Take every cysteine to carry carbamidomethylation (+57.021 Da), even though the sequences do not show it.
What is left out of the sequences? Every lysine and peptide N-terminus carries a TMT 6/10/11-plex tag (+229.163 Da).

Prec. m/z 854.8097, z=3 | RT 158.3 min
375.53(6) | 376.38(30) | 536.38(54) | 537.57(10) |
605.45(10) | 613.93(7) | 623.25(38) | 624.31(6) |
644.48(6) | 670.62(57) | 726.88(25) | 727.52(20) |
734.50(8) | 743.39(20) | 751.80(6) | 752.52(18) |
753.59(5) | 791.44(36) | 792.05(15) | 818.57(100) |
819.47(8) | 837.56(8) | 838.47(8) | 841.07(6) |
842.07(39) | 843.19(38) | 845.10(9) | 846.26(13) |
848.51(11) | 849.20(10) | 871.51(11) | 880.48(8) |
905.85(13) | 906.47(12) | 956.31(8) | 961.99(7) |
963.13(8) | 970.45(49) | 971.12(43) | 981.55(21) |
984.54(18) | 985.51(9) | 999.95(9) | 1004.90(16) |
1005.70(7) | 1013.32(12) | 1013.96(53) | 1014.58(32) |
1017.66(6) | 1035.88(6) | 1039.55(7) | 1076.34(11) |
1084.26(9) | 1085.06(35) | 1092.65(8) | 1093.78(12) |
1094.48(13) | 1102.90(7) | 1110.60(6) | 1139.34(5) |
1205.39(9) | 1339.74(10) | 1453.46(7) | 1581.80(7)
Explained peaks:
| m/z | ion |
|---|---|
| 376.38 | y1 +K |
| 536.38 | y2 +C |
| 623.25 | y3 +S |
| 752.52 | y4 +E |
| 880.48 | y5 +Q |
| 981.55 | y6 +T |
| 1110.60 | y7 +E |
| 846.26 | y12++ |
| 644.48 | b4 |
| 743.39 | b5 +V |
| 871.51 | b7 +GA |
| 984.54 | b8 +I |
| 613.93 | b10++ +NQ |
| 1339.74 | b11 +I |
| 670.62 | b11++ |
| 726.88 | b12++ +L |
| 1581.80 | b13 +E |
| 791.44 | b13++ |
| 842.07 | b14++ +T |
| 906.47 | b15++ +Q |
| 970.45 | b16++ +E |
| 1013.96 | b17++ +S |
| 1094.48 | b18++ +C |
| 734.50 | y4-H2O |
| 1092.65 | y7-H2O |
| 837.56 | y12-H2O++ |
| 1085.06 | b18-H2O++ |
| 849.20 | p-H2O+++ |
| 537.57 | y2 M+1 |
| 624.31 | y3 M+1 |
| 753.59 | y4 M+1 |
| 985.51 | b8 M+1 |
Leading candidate: TVTLVGAINQILETQESCK
Match confidence: almost certain, 99%
Also possible: none
Chemical formula: C105[13C]8H194N26[15N]2O36S; Error: -2.6 ppm; Matched intensity: 58%; Bond coverage: 13 of 18; Protein: RNA helicase (MOV10, A0A671W8F1); Species: Sparus aurata; Measured neutral mass: 2561.407 Da; Stretches of unproven order: T1-L4, G6-A7, N9-Q10

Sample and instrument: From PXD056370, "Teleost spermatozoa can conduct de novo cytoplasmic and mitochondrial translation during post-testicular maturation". Derived from Sparus aurata. Digestion enzyme: trypsin. These are CID spectra. Expect fragment mass errors of up to 0.5 m/z.